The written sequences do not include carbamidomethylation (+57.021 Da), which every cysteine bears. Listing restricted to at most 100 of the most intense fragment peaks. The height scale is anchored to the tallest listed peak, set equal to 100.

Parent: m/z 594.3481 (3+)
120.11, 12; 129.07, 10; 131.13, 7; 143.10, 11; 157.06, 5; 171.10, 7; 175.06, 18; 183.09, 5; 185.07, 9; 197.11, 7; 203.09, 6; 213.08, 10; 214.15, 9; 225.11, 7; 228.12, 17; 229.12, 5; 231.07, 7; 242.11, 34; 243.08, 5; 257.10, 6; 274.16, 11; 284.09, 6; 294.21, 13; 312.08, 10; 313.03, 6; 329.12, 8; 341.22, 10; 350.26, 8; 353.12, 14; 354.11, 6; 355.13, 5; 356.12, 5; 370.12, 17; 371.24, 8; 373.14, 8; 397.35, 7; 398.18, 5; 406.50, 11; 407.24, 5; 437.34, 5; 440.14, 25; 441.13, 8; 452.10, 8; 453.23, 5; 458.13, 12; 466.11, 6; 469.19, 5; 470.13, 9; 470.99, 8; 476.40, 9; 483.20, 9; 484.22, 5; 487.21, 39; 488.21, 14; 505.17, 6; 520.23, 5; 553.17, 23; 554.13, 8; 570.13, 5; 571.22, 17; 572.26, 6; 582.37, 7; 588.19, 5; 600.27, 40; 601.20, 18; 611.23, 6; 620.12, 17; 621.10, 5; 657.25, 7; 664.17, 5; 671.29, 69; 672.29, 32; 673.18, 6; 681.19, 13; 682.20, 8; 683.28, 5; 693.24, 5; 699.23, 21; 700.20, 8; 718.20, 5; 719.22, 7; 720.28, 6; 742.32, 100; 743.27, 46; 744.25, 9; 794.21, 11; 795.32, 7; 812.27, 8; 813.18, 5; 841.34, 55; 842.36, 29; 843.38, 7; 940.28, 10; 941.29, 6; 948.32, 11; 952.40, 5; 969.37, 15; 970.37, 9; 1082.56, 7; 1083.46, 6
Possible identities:
1. ETVQLQLQVAALNVVR (0.99)
Calculated mass: 1780.0207 Da
Matched intensity: 60%
Bond coverage: 13 of 15
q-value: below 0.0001
Taxon: Drosophila melanogaster
Residues the ladder does not order: E1-T2, V3-Q4
Peak identities:
  175.06 y1
  274.16 y2
  373.14 y3
  487.21 y4
  600.27 y5
  671.29 y6
  742.32 y7
  841.34 y8
  969.37 y9
  1082.56 y10
  231.07 b2
  458.13 b4
  571.22 b5
  699.23 b6
  350.26 b6++
  812.27 b7
  940.28 b8
  520.23 b9++
  257.10 y2-NH3
  356.12 y3-NH3
  469.19 y4-H2O
  470.13 y4-NH3
  213.08 b2-H2O
  312.08 b3-H2O
  440.14 b4-H2O
  553.17 b5-H2O
  681.19 b6-H2O
  203.09 a2
  488.21 y4 13C
  572.26 b5 13C
  601.20 y5 13C
  672.29 y6 13C
  700.20 b6 13C
  743.27 y7 13C
  813.18 b7 13C
  842.36 y8 13C
  941.29 b8 13C
  970.37 y9 13C
  1083.46 y10 13C

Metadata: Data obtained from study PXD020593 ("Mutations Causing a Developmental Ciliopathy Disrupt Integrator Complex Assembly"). Organisms in this study: Drosophila melanogaster and Homo sapiens. Nuclear extracts, anti-FLAG agarose immunoprecipitation, S-Trap digestion with trypsin; nanoLC-MS/MS on C18 PepMap column, Orbitrap Fusion, positive mode top-speed DDA with ion-trap CID MS/MS, label free. The proteins were cleaved with trypsin. MS used: Orbitrap Fusion. Fragment masses are of low resolution, good to about 0.5 m/z.